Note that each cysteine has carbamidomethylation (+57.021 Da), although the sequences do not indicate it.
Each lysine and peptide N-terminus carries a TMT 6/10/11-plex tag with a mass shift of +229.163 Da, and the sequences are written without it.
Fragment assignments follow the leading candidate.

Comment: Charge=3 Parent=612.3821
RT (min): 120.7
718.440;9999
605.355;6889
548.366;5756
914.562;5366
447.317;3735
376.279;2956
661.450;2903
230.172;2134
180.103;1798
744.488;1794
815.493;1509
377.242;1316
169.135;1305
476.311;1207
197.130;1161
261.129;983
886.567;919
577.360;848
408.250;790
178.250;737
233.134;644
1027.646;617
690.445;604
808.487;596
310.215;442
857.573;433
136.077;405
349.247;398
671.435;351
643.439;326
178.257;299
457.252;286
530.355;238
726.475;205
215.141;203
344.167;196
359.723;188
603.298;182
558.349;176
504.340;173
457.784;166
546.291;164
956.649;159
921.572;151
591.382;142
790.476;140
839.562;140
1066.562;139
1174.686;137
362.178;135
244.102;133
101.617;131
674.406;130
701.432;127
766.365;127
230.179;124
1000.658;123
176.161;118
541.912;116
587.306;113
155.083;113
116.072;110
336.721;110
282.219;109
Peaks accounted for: y1 +K = 376.28, y2 +A = 447.32, y3 +T = 548.37, y4 +L = 661.45, y5 +M[Oxidation] = 808.49, y6 +I = 921.57, b1 +F = 377.24, b2 +V = 476.31, b3 +E = 605.36, b4 +L = 718.44, b5 +P = 815.49, b6 +V = 914.56, b7 +I = 1027.65, b8 +M[Oxidation] = 1174.69, y3-H2O = 530.36, y4-H2O = 643.44, y5-CH4SO = 744.49, y5-H2O = 790.48, y6-CH4SO = 857.57, y7-CH4SO = 956.65, a1 = 349.25, a3 = 577.36, a4 = 690.45, a6 = 886.57, int(PV-CO) = 169.14, int(PV) = 197.13, int(LT) = 215.14, int(IM[Oxidation]-CO) = 233.13, int(IM[Oxidation]) = 261.13, int(LPV) = 310.22, int(M[Oxidation]LT-H2O) = 344.17, int(M[Oxidation]LT) = 362.18, int(PVIM[Oxidation]) = 457.25, tag ion = 230.17
Call: FVELPVIM[Oxidation]LTAK, probability 99%
From protein: Stage 0 sporulation protein A homolog (Dhaf_4050, B8FT44)
Organism: Desulfitobacterium hafniense

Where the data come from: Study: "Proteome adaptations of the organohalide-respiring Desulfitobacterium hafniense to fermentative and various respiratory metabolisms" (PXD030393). Derived from Desulfitobacterium hafniense DCB-2. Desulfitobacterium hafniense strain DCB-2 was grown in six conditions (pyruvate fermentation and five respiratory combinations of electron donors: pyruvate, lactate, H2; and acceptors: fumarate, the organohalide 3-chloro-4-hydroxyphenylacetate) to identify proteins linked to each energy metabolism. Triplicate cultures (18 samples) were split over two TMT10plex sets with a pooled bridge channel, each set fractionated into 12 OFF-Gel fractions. Sample details: strain: DCB-2; material: cells; extract: OFF-Gel peptide fraction; fraction: 07. The peptides result from digestion with trypsin. Tandem mass spectra were obtained on Orbitrap Fusion Lumos by means of HCD fragmentation.